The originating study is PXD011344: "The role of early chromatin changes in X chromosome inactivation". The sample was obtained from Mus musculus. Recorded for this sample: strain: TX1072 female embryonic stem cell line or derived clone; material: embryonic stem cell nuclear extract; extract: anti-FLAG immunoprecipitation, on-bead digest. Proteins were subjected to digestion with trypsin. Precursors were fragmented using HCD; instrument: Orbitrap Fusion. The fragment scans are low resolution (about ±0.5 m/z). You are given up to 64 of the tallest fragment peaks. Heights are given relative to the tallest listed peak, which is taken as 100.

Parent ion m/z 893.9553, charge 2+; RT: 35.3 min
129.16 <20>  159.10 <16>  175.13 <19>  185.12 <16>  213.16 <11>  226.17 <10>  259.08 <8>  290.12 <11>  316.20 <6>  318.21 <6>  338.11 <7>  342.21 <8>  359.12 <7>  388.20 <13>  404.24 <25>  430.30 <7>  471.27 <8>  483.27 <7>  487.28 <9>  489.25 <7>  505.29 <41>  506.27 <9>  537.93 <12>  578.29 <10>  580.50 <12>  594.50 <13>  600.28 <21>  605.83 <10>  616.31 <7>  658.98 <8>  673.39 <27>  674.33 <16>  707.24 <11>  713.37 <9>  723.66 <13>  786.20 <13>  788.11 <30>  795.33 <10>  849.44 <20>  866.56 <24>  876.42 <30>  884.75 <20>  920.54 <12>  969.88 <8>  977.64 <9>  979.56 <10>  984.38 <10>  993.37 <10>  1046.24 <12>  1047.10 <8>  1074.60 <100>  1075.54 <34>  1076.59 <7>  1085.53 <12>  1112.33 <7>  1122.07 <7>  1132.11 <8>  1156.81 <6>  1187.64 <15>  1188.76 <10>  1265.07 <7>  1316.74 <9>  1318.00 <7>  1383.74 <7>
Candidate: LVEEELPKMQADAGTR (confident, 99%)
Modifications: none
Formula: C75H127N21O27S
Calculated monoisotopic mass: 1785.8931 Da
Precursor error: +1.6 ppm
Matched intensity: 48%
Cleavages seen: 9 of 15
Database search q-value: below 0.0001
From protein: HIRA-interacting protein 3 (Hirip3, Q8BLH7)
Protein positions: 53-68
Organism: Mus musculus
Measured neutral mass: 1785.896 Da
Residues whose order the peaks leave open: L1-V2, M9-D12, A13-T15
Ions assigned: 175.13 y1+ | 404.24 y4+ | 849.44 y8+ | 977.64 y9+ | 489.25 y9++ | 1074.60 y10+ | 537.93 y10++ | 1187.64 y11+ | 594.50 y11++ | 1316.74 y12+ | 658.98 y12++ | 723.66 y13++ | 788.11 y14++ | 213.16 b2+ | 342.21 b3+ | 471.27 b4+ | 600.28 b5+ | 713.37 b6+ | 1383.74 b12+ | 259.08 y2-NH3+ | 316.20 y3-NH3+ | 920.54 b8-H2O+ | 185.12 a2+ | 1075.54 y10+ 13C | 1188.76 y11+ 13C